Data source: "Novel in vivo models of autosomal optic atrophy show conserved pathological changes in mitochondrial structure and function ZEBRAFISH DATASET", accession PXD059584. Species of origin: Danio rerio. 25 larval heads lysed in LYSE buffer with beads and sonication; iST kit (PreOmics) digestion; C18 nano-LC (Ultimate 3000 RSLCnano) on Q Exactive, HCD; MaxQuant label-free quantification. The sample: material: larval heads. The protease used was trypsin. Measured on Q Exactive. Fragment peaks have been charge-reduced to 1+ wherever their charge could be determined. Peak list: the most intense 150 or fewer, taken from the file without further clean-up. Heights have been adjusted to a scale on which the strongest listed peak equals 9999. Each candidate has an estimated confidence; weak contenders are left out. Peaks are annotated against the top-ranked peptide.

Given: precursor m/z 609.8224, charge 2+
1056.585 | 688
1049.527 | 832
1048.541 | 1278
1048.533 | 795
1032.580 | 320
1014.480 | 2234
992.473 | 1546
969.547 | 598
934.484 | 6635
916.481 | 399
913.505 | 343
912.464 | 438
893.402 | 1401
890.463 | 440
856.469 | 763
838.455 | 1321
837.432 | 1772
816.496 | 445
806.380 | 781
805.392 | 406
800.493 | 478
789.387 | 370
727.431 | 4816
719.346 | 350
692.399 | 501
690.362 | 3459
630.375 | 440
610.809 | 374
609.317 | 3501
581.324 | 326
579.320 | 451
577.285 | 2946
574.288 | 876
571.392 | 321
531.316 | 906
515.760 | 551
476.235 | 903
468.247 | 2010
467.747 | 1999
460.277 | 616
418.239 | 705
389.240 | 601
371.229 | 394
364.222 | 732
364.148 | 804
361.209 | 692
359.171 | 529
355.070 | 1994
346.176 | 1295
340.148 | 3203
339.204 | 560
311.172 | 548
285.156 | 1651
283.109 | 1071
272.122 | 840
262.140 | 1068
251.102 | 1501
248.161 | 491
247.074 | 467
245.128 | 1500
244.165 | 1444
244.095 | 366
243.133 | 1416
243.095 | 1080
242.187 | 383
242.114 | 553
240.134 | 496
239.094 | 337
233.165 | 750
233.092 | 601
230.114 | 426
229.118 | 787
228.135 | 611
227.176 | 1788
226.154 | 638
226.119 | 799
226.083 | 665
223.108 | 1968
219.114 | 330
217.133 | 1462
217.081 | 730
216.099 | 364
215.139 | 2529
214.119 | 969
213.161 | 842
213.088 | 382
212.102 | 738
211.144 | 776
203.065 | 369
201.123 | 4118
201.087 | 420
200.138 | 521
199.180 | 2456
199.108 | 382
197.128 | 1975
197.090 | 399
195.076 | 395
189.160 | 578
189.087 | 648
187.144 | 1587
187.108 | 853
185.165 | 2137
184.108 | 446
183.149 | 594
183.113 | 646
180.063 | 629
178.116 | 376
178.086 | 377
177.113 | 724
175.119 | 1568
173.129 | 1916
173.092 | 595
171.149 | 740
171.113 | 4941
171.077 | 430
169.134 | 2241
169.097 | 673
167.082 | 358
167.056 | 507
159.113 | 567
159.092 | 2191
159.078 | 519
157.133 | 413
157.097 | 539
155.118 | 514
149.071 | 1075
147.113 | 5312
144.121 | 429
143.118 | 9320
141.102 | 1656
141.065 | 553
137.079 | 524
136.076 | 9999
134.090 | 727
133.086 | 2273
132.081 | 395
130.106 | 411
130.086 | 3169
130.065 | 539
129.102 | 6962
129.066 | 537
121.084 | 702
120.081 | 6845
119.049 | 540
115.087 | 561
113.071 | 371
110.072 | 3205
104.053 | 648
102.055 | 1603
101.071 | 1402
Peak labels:
120.081 → F immonium
121.084 → F immonium isotope
129.102 → y1-H2O
130.086 → y1-NH3
130.106 → y1-H2O isotope
143.118 → a2
144.121 → a2 isotope
147.113 → y1
171.113 → b2
262.140 → y2
285.156 → b3
311.172 → internal VNP
359.171 → internal NPF
361.209 → y3
467.747 → y8++
468.247 → y8++ isotope
476.235 → y4
515.760 → y9-H2O++
574.288 → internal PFLTD
577.285 → y5
690.362 → y6
837.432 → y7
916.481 → y8-H2O
934.484 → y8
1048.533 → y9
What it could be: {"AVNPFLTDVDK": "firm"}
Bond coverage: 9 of 10 | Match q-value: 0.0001 | Source protein: Cytoskeleton-associated protein 5 isoform X1 (ckap5, A0AC58IV72) | Position in protein: 474-484 | Protein's organism: Danio rerio | Observed mass: 1217.630 Da | Stretches of unproven order: A1-V2